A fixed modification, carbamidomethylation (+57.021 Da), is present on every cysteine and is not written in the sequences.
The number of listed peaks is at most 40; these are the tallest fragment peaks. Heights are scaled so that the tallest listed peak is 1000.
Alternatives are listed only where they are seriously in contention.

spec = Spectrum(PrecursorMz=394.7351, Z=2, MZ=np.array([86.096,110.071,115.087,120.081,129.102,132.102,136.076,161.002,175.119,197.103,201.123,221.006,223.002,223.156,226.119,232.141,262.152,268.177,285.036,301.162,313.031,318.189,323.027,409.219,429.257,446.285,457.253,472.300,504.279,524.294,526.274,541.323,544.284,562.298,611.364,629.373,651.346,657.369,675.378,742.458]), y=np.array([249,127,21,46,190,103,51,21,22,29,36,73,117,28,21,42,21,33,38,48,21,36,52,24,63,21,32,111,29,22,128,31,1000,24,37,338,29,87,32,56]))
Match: SGRKDIL
Confidence in the match: 95%
Alternative assignments: n/a
Mass error: +0.6 ppm
Intensity explained: 59%
Cleavages seen: 4 of 6
Termini: one end was not made by the enzyme
Stretches of unproven order: S1-R3
Assignments: {"b5": 544.28, "a6": 629.37, "L/I immonium": 86.10, "b5-H2O": 526.27, "y1": 132.10, "b6": 657.37, "b4": 429.26, "b3": 301.16, "int(GRKD)": 457.25}

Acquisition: The sample was obtained from Caenorhabditis elegans. Recorded for this sample: strain: syp-4::ha(ie29); gfp::cosa-1(meIs8); genotype: HA-tagged SYP-4, GFP-tagged COSA-1; material: meiotic nuclei from germline; time: young adult (48 hours after L1); medium: peptone-enriched nematode growth medium with E. coli OP50; treatment: bait: anti-HA antibody (SYP-4::HA); extract: anti-HA immunoprecipitation, in-gel digestion. The digestion used chymotrypsin.